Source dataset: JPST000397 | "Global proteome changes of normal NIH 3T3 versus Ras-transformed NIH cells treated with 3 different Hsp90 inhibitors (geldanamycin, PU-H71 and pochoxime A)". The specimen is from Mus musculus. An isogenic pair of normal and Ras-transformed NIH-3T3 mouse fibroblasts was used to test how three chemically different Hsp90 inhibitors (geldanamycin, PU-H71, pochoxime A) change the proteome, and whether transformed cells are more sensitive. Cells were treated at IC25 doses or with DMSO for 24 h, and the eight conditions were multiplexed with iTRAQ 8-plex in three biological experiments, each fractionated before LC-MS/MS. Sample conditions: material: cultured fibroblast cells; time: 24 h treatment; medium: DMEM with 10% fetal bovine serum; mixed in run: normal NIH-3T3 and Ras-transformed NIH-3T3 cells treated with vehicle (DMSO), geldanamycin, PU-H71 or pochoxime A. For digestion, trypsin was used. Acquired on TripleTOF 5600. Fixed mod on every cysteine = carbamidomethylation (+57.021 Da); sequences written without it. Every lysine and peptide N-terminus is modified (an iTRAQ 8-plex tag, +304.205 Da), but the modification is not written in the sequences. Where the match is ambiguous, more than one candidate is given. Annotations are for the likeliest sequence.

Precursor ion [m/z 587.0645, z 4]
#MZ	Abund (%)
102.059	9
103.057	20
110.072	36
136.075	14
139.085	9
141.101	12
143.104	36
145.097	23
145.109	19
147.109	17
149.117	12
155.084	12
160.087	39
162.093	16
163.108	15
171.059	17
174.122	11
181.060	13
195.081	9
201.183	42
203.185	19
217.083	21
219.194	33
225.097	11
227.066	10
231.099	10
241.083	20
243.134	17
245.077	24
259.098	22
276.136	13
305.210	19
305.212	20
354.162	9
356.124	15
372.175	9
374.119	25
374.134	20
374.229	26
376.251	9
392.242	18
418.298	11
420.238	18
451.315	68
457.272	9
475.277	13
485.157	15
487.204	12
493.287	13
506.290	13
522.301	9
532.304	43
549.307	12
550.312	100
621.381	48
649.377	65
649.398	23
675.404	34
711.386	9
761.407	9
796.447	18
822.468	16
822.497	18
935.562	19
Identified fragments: {"110.072": "Imm-H", "305.210": "intact tag", "354.162": "internal EEL-H2O", "372.175": "internal EEL", "374.119": "internal DEE", "392.242": "b1", "451.315": "y1", "475.277": "b2-H2O", "493.287": "b2", "532.304": "b3-H2O", "550.312": "b3", "621.381": "a4", "649.377": "b4", "675.404": "y3", "711.386": "y9^2+", "796.447": "b5", "822.468": "y4", "935.562": "y5"}
Top candidate: STGVFQDEELLFSHK [secure]
Modifications: only the fixed ones | Formula: C92[13C]14H165N25[15N]2O32 | Monoisotopic mass: 2344.2524 Da | Precursor mass error: -10.0 ppm | Share of listed intensity explained: 42% | Order not fixed by the main ion series: D7-L10, S13-H14